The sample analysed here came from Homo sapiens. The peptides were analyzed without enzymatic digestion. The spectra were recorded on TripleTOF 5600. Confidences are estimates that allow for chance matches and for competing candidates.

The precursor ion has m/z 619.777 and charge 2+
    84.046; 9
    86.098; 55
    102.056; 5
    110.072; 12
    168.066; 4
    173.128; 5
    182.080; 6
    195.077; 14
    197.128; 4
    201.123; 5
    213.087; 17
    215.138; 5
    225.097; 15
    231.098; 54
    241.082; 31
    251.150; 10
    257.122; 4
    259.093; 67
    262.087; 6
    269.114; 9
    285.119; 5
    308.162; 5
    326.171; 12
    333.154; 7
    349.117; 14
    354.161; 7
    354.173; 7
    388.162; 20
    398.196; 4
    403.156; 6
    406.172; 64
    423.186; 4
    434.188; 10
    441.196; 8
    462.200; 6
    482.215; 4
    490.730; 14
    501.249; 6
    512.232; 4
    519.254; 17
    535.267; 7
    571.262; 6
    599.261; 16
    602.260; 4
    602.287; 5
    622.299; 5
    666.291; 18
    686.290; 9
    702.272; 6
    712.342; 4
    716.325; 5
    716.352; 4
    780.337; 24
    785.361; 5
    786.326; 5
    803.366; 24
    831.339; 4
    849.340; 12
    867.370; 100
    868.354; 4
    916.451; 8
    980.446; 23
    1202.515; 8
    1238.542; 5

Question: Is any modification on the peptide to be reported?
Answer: Yes - oxidation on M6.

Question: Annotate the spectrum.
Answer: 182.08 = y1 +Y, 269.11 = y2 +S, 406.17 = y3 +H, 519.25 = y4 +I, 666.29 = y5 +M[+15.9949], 780.34 = y6 +N, 867.37 = y7 +S, 434.19 = y7++, 980.45 = y8 +I, 490.73 = y8++, 259.09 = b2 +EE, 388.16 = y3-H2O, 501.25 = y4-H2O, 803.37 = y7-CH4SO, 916.45 = y8-CH4SO, 482.22 = y8-NH3++, 241.08 = b2-H2O, 354.16 = b3-H2O, 441.20 = b4-H2O, 702.27 = b6-H2O, 102.06 = a1, 231.10 = a2, 1238.54 = precursor, 173.13 = internal IS-CO, 201.12 = internal IS, 225.10 = internal HS, 251.15 = internal IH, 262.09 = internal NM[+15.9949], 349.12 = internal SNM[+15.9949], 462.20 = internal ISNM[+15.9949], 512.23 = internal NM[+15.9949]IH, 84.05 = immonium E-H2O, 86.10 = immonium L/I, 110.07 = immonium H

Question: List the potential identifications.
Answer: EEISNM[+15.9949]IHSY, probability 0.99

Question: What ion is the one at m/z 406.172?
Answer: What appears at m/z 406.172 is y3, namely the last 3 residues (HSY), charge 1+.

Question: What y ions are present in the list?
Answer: y1, y2, y3, y4, y5, y6, y7 and y8.